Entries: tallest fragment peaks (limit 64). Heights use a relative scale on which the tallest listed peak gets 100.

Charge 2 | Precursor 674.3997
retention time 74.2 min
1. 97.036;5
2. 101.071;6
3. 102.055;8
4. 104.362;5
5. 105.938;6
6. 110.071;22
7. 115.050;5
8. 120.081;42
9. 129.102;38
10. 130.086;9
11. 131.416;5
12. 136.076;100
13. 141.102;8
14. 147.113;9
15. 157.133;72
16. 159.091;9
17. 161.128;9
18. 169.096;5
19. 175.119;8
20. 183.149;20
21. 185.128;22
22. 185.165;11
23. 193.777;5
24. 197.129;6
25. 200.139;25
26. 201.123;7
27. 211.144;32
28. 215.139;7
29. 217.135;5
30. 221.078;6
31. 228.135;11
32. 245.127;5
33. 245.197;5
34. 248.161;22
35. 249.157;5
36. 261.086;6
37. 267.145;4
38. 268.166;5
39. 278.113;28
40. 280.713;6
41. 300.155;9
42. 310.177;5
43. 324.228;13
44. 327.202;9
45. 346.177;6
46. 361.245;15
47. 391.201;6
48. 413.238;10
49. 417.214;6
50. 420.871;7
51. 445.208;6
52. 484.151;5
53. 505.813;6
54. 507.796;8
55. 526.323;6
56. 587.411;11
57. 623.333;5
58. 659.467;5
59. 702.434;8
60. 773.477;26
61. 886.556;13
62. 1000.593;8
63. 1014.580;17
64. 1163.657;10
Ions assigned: -
Peptide: unknown
Precursor neutral mass: 1346.785 Da

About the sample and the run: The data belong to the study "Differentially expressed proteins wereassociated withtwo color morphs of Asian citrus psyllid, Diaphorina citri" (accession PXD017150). The specimen is from Diaphorina citri. The sample was digested using trypsin. Measured on Q Exactive.